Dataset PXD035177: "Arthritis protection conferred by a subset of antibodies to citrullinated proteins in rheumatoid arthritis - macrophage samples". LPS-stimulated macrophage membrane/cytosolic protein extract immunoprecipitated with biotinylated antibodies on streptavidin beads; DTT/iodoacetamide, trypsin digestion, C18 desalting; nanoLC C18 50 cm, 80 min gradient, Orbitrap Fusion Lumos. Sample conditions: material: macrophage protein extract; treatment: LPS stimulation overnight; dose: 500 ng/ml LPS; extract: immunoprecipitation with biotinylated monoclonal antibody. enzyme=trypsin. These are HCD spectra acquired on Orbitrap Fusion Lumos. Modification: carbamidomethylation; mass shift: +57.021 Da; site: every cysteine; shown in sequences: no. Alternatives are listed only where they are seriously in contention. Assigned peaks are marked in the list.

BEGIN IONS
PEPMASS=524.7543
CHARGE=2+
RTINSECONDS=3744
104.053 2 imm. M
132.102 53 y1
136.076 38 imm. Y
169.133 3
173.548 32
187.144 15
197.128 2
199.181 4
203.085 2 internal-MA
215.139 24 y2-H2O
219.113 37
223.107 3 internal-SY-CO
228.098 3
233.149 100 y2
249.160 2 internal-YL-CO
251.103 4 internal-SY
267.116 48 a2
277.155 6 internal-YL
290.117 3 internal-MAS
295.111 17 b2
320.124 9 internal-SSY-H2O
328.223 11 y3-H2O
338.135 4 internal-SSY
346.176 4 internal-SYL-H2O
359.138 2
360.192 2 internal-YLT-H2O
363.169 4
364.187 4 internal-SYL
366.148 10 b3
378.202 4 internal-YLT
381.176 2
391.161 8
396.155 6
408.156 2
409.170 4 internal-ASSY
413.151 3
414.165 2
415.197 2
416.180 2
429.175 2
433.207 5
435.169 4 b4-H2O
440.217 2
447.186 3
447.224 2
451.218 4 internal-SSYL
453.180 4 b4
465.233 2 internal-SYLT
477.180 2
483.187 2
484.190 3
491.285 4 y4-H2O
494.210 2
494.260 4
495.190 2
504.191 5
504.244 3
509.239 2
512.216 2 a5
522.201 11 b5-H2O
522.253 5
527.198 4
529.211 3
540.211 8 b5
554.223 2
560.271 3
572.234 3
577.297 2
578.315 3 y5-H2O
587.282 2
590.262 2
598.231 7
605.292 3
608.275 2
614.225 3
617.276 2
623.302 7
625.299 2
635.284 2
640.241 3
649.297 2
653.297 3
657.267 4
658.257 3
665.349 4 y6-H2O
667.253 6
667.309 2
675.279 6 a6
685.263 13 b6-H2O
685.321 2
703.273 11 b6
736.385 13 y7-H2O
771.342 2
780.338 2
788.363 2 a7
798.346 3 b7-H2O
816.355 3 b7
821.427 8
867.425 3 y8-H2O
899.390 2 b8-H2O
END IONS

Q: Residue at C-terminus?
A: Leucine or isoleucine [L/I].

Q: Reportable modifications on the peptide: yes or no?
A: None.

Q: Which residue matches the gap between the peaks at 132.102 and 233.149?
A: The residue mass of threonine (T) is 101.048, which matches the gap of 101.047.

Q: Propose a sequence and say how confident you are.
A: YMASSYLTL
Assignment confidence: confident, 99%
Other candidates: -